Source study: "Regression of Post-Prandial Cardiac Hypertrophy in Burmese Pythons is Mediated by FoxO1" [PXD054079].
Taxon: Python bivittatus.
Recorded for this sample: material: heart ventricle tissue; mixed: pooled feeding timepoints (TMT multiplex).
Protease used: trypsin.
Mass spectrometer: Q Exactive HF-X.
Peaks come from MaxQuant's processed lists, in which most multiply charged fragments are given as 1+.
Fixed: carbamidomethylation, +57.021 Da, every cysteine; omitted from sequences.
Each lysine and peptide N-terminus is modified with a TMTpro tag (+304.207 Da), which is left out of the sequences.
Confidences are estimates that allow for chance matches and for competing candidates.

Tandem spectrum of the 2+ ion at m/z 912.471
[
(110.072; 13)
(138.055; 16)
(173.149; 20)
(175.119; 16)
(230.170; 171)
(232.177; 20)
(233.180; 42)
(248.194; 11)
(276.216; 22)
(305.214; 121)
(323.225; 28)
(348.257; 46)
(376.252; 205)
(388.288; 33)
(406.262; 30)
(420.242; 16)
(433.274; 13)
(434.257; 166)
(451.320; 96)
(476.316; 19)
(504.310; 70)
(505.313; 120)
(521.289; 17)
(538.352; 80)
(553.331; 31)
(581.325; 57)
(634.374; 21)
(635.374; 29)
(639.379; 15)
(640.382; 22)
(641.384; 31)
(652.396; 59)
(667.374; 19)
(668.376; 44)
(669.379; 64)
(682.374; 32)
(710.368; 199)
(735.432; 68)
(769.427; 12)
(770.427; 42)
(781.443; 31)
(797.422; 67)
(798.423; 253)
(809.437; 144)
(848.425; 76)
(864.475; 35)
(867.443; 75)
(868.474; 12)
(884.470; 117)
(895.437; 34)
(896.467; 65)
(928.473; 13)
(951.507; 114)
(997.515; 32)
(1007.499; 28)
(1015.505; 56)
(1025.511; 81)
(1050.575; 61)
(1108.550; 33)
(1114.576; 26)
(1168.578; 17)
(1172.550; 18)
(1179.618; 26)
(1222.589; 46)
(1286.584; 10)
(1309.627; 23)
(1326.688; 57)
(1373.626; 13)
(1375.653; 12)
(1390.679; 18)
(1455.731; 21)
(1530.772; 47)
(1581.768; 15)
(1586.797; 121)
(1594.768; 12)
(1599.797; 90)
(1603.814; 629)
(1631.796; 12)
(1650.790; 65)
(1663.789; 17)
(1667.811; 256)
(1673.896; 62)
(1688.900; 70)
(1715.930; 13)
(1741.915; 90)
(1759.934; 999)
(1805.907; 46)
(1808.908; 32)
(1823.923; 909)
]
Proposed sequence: EFEVSQ(deam)M(ox)NSK - high
Molecular formula: C66[13C]14H128N14[15N]4O27S
Calculated mass: 1822.9268 Da
Explained intensity: 39%
Backbone bonds with an ion: 9 of 9
Protein: Myosin heavy chain, cardiac muscle isoform isoform X3 (LOC103050634, A0A9F2QWV4)
Residues: 1174-1183
Organism: Python bivittatus
Residues whose order the peaks leave open: none
Explained peaks:
- tag ion, 305.214
- a1, 406.262
- b1, 434.257
- y1, 451.320
- y2, 538.352
- a2, 553.331
- b2, 581.325
- y3-NH3, 635.374
- y3, 652.396
- a3, 682.374
- b3, 710.368
- y4-CH4SO, 735.432
- a4, 781.443
- b4, 809.437
- y5-CH4SO, 864.475
- a5, 868.474
- b5, 896.467
- y5, 928.473
- y6-CH4SO, 951.507
- a6, 997.515
- b6-H2O, 1007.499
- y6, 1015.505
- b6, 1025.511
- y7-CH4SO, 1050.575
- b7-CH4SO, 1108.550
- y7, 1114.576
- b7, 1172.550
- y8-CH4SO, 1179.618
- b8-CH4SO, 1222.589
- b8, 1286.584
- b9-CH4SO, 1309.627
- y9-CH4SO, 1326.688
- b9, 1373.626
- y9, 1390.679
- p, 1823.923